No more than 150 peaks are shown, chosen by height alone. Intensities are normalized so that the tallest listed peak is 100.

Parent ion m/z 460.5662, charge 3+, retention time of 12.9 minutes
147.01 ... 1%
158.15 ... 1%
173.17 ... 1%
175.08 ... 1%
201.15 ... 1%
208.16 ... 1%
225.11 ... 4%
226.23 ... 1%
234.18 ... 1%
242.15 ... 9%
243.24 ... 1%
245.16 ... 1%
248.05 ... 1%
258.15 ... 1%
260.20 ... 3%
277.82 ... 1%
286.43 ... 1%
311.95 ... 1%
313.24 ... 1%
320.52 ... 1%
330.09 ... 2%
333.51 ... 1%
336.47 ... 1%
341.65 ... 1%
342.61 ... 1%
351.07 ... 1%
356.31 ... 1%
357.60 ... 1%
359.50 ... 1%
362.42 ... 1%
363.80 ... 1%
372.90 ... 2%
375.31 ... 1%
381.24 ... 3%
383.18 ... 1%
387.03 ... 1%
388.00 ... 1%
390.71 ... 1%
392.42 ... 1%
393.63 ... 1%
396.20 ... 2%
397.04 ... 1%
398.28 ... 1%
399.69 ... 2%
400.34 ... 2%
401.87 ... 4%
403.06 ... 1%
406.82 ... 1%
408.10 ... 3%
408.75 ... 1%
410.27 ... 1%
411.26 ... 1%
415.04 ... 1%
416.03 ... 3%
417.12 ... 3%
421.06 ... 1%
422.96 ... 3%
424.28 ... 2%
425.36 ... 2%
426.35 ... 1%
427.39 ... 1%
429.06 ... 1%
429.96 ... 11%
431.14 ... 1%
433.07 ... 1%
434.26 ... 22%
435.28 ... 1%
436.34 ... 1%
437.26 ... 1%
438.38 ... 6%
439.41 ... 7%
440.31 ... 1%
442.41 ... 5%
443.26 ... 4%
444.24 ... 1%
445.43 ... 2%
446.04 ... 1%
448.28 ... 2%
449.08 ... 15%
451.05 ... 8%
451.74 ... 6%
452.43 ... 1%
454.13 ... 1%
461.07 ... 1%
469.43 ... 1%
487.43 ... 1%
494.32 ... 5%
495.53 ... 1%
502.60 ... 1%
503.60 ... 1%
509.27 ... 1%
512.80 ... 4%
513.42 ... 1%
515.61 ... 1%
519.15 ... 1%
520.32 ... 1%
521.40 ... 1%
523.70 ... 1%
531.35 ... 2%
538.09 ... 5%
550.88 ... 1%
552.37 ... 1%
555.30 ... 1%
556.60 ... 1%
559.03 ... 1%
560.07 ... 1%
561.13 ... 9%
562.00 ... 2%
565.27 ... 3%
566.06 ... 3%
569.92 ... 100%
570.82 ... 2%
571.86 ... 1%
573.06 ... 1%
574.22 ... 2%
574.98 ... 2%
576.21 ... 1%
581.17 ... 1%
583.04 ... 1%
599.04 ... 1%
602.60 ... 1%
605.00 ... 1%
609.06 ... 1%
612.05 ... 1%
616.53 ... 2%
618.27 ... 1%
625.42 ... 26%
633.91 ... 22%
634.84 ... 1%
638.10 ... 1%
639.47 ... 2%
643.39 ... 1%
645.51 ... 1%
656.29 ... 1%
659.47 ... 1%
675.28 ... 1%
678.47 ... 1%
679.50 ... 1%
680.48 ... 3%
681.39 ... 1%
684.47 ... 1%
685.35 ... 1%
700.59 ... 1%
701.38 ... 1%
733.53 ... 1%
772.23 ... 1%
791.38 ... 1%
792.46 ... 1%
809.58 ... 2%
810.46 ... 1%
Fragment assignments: 381.24 y3 | 494.32 y4 | 680.48 y6 | 512.80 y9^2 | 569.92 y10^2 | 633.91 y11^2 | 242.15 b2 | 225.11 b2-NH3 | 561.13 y10-H2O^2 or y10-NH3^2 | 681.39 y6 M+1
Hits:
* LQNSKEDALM[+15.9949]SK (prob. 99%)
Monoisotopic mass: 1378.6762 Da | Mass error: +0.4 ppm | Explained intensity: 38% | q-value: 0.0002 | Taxon: Staphylococcus aureus | Neutral mass: 1378.677 Da | Order not fixed by the main ion series: S4-E6, D7-A8, M10-K12

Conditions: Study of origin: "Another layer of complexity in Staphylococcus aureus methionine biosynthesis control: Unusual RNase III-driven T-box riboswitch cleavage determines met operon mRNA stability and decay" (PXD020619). Sample organism: Staphylococcus aureus subsp. aureus str. Newman. The sample: strain: Newman; material: cells; medium: chemically defined medium without methionine; treatment: methionine addition after methionine deprivation; dose: 10 mM methionine; time: 60 min after methionine addition; method: Orbitrap Elite, label-free. Cleavage enzyme: trypsin. Tandem mass spectra were obtained by CID. The fragment scans are low resolution (about ±0.5 m/z).